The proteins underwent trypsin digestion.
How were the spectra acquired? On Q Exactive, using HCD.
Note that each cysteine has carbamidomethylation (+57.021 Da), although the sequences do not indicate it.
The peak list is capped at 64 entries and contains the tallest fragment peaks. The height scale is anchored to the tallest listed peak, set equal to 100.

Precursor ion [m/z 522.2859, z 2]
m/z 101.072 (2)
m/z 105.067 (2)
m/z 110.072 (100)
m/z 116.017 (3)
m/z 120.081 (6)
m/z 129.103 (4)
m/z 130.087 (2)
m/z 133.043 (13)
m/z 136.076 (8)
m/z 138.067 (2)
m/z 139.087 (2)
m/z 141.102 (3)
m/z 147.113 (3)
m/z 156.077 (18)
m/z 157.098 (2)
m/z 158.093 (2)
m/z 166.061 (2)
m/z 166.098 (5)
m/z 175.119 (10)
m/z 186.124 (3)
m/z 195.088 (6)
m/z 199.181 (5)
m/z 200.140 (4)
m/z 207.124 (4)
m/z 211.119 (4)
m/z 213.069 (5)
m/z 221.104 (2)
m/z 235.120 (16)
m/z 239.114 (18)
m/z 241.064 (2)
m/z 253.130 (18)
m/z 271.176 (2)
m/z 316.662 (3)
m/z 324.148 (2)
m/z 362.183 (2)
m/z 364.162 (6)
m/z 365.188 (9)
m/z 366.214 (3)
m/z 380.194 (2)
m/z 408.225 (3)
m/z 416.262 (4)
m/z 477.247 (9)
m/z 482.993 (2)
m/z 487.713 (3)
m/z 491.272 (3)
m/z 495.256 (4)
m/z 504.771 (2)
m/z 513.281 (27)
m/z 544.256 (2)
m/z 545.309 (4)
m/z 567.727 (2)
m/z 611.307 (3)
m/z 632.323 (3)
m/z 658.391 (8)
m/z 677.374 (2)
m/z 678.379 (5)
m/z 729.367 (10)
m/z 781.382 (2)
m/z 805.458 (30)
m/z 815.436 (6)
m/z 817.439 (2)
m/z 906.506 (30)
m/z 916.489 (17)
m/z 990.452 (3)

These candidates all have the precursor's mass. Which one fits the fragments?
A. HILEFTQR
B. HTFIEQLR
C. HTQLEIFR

B. b and y ions matched to peaks: 2 for A, 7 for B and 4 for C.

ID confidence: 0.99
Explained peaks:
101.072 → immonium Q
110.072 → immonium H
120.081 → immonium F
158.093 → y1-NH3
175.119 → y1
211.119 → a2
221.104 → b2-H2O
239.114 → b2
271.176 → y2-NH3
416.262 → y3
513.281 → prec-H2O++
545.309 → y4
658.391 → y5
805.458 → y6
906.506 → y7